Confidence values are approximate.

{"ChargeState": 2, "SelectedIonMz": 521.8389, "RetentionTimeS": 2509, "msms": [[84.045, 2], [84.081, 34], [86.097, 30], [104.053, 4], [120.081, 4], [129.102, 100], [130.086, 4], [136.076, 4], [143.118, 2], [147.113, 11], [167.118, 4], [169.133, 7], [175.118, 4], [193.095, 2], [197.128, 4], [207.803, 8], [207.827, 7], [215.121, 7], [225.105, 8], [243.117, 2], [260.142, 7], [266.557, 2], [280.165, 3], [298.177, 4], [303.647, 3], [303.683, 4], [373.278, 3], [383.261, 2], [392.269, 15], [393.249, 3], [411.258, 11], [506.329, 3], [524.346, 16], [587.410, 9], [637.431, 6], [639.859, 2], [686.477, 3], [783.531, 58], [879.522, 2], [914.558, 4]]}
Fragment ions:
| m/z | ion |
|---|---|
| 147.113 | y1 +K |
| 373.278 | y3 +LL |
| 587.410 | y5 +TI |
| 686.477 | y6 +V |
| 783.531 | y7 +P |
| 392.269 | y7^2 |
| 260.142 | b2 +KM |
| 129.102 | y1-H2O |
| 130.086 | y1-NH3 |
| 383.261 | y7-H2O^2 |
| 243.117 | b2-NH3 |
| 280.165 | internal-PVT-H2O |
| 298.177 | internal-PVT |
| 411.258 | internal-PVTI |
| 84.081 | immonium K-NH3 |
| 86.097 | immonium L/I |
| 104.053 | immonium M |
Proposed peptide: KMPVTILLK - near certain
Theoretical neutral mass: 1041.6620 Da | Precursor mass error: +1.2 ppm | Matched intensity: 74% | Backbone bonds with an ion: 5 of 8 | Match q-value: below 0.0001 | Observed mass: 1041.663 Da

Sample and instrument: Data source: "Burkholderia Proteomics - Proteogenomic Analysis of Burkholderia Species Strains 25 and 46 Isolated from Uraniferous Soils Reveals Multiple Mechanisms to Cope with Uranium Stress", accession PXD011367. The sample material stems from Burkholderia sp. H5.7(2011). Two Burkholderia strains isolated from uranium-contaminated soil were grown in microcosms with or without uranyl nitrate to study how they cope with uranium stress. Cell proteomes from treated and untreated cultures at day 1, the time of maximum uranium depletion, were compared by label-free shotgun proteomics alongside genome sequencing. Recorded for this sample: strain: SRS-46; genome: SAMN08567954; material: cells; treatment: untreated (no uranium); dose: 0 µM uranium; time: 1 day; medium: 4 M medium with 0.04% yeast extract. Proteins were digested with trypsin. Data acquired on Q Exactive.